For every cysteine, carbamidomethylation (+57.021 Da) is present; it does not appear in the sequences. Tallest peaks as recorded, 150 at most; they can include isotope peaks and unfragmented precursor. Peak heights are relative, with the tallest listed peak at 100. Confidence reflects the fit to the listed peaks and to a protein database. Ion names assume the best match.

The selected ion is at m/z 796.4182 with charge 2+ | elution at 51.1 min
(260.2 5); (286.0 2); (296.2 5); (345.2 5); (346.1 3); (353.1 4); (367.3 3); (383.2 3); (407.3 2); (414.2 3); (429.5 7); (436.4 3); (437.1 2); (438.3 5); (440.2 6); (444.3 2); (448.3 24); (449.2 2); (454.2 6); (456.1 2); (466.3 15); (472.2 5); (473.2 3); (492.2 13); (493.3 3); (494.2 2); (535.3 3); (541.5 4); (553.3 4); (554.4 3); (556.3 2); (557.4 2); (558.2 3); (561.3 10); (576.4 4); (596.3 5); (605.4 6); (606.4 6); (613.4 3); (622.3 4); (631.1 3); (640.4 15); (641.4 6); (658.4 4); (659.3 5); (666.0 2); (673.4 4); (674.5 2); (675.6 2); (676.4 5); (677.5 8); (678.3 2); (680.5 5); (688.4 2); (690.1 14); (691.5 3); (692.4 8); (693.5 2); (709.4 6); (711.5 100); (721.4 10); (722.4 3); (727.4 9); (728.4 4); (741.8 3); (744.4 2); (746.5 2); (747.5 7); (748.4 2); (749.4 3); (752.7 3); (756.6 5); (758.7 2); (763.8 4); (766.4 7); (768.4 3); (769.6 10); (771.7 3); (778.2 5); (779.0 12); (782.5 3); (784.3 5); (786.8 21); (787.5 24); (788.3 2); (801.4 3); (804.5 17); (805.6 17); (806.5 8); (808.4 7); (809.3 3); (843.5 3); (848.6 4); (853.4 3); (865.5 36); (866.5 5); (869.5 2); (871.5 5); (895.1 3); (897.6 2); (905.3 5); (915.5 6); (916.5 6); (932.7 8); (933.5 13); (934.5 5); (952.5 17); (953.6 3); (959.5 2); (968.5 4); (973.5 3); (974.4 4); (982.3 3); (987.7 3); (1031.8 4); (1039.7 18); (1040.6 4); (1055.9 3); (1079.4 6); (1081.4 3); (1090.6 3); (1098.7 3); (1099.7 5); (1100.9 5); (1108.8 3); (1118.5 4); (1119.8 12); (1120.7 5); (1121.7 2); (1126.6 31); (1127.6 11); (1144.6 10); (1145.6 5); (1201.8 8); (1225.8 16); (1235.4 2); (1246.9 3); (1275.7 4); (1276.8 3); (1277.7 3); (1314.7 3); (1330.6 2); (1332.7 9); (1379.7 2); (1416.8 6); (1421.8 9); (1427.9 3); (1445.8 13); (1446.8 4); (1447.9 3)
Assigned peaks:
* 260.2 = y2 +IK
* 561.3 = y5 +IGM
* 721.4 = y6 +C
* 808.4 = y7 +S
* 865.5 = y8 +G
* 952.5 = y9 +S
* 1039.7 = y10 +S
* 1126.6 = y11 +S
* 1225.8 = y12 +V
* 1421.8 = y14 +PV
* 711.5 = y14++
* 367.3 = b4
* 466.3 = b5 +V
* 553.3 = b6 +S
* 640.4 = b7 +S
* 727.4 = b8 +S
* 871.5 = b10 +GS
* 1144.6 = b12 +CI
* 1201.8 = b13 +G
* 1332.7 = b14 +M
* 1445.8 = b15 +I
* 535.3 = b6-H2O
* 622.3 = b7-H2O
* 709.4 = b8-H2O
* 1314.7 = b14-H2O
* 448.3 = y4 or b5-H2O
* 787.5 = prec-H2O++
* 641.4 = b7 M+1
* 722.4 = y6 M+1
* 728.4 = b8 M+1
* 809.3 = y7 M+1
* 866.5 = y8 M+1
* 953.6 = y9 M+1
* 1040.6 = y10 M+1
* 1127.6 = y11 M+1
* 1145.6 = b12 M+1
* 1446.8 = b15 M+1
Best hit: GIPVVSSSGSCIGMIK
Estimated confidence: almost certain
Alternative assignments: none found
Elemental formula: C67H118N18O22S2
Share of listed intensity explained: 47%
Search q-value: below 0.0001
Residues the ladder does not order: G1-I2, P3-V4

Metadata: The analysed material came from Cutibacterium granulosum DSM 20700. Peptides were generated by digestion with trypsin. Spectra were acquired by CID fragmentation; the instrument was Orbitrap Fusion Lumos. The fragment scans are low resolution (about ±0.5 m/z).